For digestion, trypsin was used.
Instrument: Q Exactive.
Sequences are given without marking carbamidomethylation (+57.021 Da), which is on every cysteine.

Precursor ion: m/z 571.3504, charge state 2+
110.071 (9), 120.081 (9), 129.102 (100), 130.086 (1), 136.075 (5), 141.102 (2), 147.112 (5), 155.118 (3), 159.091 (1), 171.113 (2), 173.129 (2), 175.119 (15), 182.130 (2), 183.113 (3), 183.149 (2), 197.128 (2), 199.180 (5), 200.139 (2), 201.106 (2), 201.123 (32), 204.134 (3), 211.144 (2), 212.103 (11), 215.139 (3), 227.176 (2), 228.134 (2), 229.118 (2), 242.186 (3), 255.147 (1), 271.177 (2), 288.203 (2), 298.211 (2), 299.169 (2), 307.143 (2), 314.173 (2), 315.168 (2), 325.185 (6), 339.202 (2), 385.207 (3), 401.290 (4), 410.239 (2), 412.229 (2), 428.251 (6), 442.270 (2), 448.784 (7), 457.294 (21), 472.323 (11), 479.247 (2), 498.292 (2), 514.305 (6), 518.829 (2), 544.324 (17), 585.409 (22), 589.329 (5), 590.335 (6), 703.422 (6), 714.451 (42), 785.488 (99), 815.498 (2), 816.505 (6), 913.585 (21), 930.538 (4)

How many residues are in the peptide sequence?
10 amino acid residues.

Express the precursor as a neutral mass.
1140.686 Da, where the mass equals 2 times (m/z − 1.00728).

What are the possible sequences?
* DLKAELALLR, firm

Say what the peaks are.
- y1+, 175.12
- internal-LL-CO, 199.18
- internal-KA, 200.14
- a2+, 201.12
- internal-LL, 227.18
- b2+, 229.12
- internal-LK, 242.19
- y2-NH3+, 271.18
- y2+, 288.20
- internal-LAL, 298.21
- internal-AEL, 314.17
- b3-H2O+, 339.20
- internal-AELA, 385.21
- y3+, 401.29
- b4-H2O+, 410.24
- b4+, 428.25
- y8-NH3++, 448.78
- y8++, 457.29
- y4+, 472.32
- y5+, 585.41
- y6+, 714.45
- y7+, 785.49
- y8+, 913.59

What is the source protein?
Similar to 60S ribosomal protein L35 (LOC778319, Q53U38), residues 23 to 32 (other genes whose proteins hold it: 2).

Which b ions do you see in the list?
b2 and b4.

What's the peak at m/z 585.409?
m/z 585.409 represents y5+, namely the last 5 residues (LALLR), charge 1+.

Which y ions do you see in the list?
y1, y2, y3, y4, y5, y6, y7 and y8.